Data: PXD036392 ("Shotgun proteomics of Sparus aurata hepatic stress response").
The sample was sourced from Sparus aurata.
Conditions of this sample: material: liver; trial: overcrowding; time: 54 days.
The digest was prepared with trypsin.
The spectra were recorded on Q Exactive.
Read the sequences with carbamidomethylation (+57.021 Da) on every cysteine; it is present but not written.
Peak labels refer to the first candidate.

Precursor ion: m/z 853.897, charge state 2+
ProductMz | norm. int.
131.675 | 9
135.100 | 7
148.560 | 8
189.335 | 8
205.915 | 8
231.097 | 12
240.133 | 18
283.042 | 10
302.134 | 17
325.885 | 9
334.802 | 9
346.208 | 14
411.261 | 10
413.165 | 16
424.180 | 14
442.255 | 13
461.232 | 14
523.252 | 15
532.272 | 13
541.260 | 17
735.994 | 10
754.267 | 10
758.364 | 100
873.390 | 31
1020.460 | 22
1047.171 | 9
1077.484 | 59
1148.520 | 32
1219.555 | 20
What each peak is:
mz,ion
346.208,y3
461.232,y4
532.272,y5
758.364,y7
873.390,y8
1020.460,y9
1077.484,y10
1148.520,y11
1219.555,y12
240.133,b3-H2O
541.260,b6-H2O
231.097,int. TE
302.134,int. TEA
413.165,int. DPEA
Proposed peptide: GTVTEAAGFDPEADAQK
Estimated probability: 99%
Modifications: none
Chemical formula: C72H111N19O29
Theoretical neutral mass: 1705.7795 Da
Bonds covered: 9 of 16
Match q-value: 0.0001
Protein match: Annexin (ANXA4, A0A671WMU2)
Location: 28-44
Measured neutral mass: 1705.779 Da
Order not fixed by the main ion series: G1-E5, P11-E12, A15-K17